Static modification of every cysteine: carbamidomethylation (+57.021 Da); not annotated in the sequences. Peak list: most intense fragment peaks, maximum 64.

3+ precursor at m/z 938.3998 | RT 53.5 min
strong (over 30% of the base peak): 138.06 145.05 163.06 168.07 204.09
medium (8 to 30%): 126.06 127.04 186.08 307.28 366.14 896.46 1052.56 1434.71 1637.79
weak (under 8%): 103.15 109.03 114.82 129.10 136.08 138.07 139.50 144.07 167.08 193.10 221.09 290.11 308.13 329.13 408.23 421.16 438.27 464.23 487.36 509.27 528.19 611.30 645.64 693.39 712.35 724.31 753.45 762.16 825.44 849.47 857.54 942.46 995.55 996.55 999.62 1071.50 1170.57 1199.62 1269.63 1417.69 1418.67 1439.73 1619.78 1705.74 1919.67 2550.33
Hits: {"GYSMFGVALTFN(+1378.48)K": 0.90}
Modifications: an N-glycan of composition HexNAc2Hex6 on N12
Molecular formula: C119H185N17O58S
Order not shown by the fragments: G1-Y2, G6-V7, A8-L9, F11-K13
Fragment annotation: y1-H2O (129.10), imm. Y (136.08), HexNAc fragment oxonium (138.06), HexNAc fragment oxonium (144.07), HexNAc-2H2O oxonium (168.07), HexNAc-H2O oxonium (186.08), a2 (193.10), HexNAc oxonium (204.09), b2 (221.09), b3-H2O (290.11), b3 (308.13), HexHexNAc oxonium (366.14), y3 (408.23), b4-H2O (421.16), y4 (509.27), Hex2HexNAc oxonium (528.19), y6 (693.39), b7-H2O (724.31), y8 (849.47), y9 (996.55), Y0 (1434.71), Y1 (1637.79)

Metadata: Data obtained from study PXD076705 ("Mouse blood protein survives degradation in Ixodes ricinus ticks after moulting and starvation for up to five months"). The material is from Ixodes ricinus. The study asks whether mouse blood proteins taken up by Ixodes ricinus larvae persist through moulting into nymphs and during later starvation, which is relevant to alpha-Gal sensitisation by ticks. Larvae were fed on mice and moulted into nymphs, and pooled nymphs were analysed at 0, 10 and 20 weeks of starvation. Unfed larvae served as the negative control. Recorded for this sample: material: whole tick protein extract (pooled ticks). Digestion protease: trypsin. Spectra from Q Exactive HF, fragmentation method HCD.